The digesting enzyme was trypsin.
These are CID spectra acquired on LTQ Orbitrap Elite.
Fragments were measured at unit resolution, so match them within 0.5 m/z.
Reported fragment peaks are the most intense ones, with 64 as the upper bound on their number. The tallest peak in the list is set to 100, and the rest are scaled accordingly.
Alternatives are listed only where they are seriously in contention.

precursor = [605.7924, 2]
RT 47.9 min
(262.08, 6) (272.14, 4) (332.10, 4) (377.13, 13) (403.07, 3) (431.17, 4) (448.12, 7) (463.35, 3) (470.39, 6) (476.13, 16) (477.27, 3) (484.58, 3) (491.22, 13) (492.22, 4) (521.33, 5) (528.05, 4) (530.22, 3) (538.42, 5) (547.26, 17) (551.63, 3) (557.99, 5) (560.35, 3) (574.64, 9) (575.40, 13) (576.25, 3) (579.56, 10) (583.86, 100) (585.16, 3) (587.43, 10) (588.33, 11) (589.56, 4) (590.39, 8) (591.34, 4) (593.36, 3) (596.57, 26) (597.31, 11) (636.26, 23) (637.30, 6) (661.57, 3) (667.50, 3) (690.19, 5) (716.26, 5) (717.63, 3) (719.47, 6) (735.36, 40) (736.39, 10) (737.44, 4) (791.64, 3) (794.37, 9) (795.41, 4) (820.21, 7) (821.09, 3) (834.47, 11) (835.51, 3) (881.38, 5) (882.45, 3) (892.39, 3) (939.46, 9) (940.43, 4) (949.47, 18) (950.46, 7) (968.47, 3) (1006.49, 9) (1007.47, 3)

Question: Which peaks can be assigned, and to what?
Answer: y4 = 521.33, y5 +D = 636.26, y6 +V = 735.36, y7 +V = 834.47, y8 +D = 949.47, y9 +G = 1006.49, b2 +[Carbamidomethyl]-FG = 262.08, b3 +D = 377.13, b4 +V = 476.13, b5 +V = 575.40, a4 = 448.12, a5 = 547.26, parent-H2O^2 = 596.57, b4 13C = 477.27, b5 13C = 576.25, y5 13C = 637.30, y6 13C = 736.39, y7 13C = 835.51, y8 13C = 950.46, y9 13C = 1007.47

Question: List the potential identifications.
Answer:
#1 [Carbamidomethyl]-FGDVVDC[Carbamidomethyl]TLK: probable

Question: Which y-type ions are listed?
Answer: y4, y5, y6, y7, y8 and y9.